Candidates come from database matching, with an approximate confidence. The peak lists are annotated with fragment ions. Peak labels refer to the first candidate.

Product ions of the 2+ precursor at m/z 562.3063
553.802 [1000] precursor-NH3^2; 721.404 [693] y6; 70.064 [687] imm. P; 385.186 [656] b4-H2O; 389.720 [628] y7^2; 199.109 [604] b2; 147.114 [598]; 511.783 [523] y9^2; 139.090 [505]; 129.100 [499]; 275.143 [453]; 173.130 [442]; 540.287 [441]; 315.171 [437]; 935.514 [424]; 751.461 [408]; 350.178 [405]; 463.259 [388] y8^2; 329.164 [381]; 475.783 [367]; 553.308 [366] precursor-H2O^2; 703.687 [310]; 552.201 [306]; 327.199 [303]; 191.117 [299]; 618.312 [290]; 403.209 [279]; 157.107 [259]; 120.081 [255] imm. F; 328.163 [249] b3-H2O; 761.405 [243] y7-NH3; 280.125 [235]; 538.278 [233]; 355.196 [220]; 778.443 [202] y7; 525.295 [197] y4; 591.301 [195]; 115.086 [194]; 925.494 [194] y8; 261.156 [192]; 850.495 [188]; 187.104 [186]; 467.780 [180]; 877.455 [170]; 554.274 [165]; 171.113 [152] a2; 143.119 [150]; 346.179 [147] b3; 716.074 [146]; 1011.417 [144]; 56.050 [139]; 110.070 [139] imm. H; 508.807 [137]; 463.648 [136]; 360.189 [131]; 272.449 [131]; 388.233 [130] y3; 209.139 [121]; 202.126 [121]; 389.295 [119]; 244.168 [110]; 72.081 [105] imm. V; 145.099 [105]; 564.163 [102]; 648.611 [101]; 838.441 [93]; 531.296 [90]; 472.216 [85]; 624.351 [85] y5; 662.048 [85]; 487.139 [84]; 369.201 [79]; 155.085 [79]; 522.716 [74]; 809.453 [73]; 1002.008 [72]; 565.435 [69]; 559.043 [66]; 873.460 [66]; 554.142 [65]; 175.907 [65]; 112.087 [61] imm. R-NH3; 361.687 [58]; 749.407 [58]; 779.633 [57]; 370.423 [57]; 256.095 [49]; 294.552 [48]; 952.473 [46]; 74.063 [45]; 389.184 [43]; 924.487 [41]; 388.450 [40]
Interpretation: TPFGPVHVNR
Confidence: 99%
Also possible: n/a
Chemical formula: C51H78N16O13
Bonds covered: 7 of 9
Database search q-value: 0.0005
From protein: Radial spoke head protein 9 homolog (RSPH9, A0A9L0TK33)
Taxon: Equus caballus
Observed mass: 1122.598 Da

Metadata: Organism(s): Equus caballus. Conditions of this sample: material: spermatozoa; method: reversed-phase UHPLC, positive ESI, Q-TOF, auto MS/MS, label-free. Protease for the digest: trypsin. Precursor fragmentation: CID.